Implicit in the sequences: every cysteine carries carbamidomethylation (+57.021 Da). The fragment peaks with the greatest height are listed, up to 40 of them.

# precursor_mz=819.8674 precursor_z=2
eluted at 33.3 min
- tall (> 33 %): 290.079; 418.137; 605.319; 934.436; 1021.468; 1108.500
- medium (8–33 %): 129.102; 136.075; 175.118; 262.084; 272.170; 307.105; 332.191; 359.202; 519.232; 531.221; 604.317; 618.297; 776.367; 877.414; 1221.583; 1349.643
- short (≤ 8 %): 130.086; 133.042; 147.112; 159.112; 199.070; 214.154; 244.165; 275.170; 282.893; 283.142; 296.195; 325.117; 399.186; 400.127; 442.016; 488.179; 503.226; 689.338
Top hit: CEQLSSGTSAVCSPR (very high, 99%)
Chemical formula: C63H107N21O26S2 | Theoretical neutral mass: 1637.7138 Da | Bonds covered: 13 of 14 | Source protein: Acylamino-acid-releasing enzyme (apeh, A0A671UZN5) | Protein positions: 312-326 | Observed mass: 1637.720 Da
Assigned peaks: 133.042 (a1), 175.118 (y1), 262.084 (a2), 272.170 (y2), 290.079 (b2), 359.202 (y3), 400.127 (b3-H2O), 418.137 (b3), 503.226 (a4), 519.232 (y4), 531.221 (b4), 618.297 (y5), 689.338 (y6), 776.367 (y7), 877.414 (y8), 934.436 (y9), 1021.468 (y10), 1108.500 (y11), 1221.583 (y12), 1349.643 (y13)

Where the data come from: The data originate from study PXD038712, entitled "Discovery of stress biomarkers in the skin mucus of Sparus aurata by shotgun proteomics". This sample is of Sparus aurata origin. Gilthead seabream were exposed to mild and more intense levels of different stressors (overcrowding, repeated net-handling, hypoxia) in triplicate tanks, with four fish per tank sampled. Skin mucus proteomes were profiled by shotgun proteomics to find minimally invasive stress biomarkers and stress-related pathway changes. Recorded for this sample: material: skin mucus; treatment: hypoxia. Digestion: trypsin. The measurements were made on Q Exactive.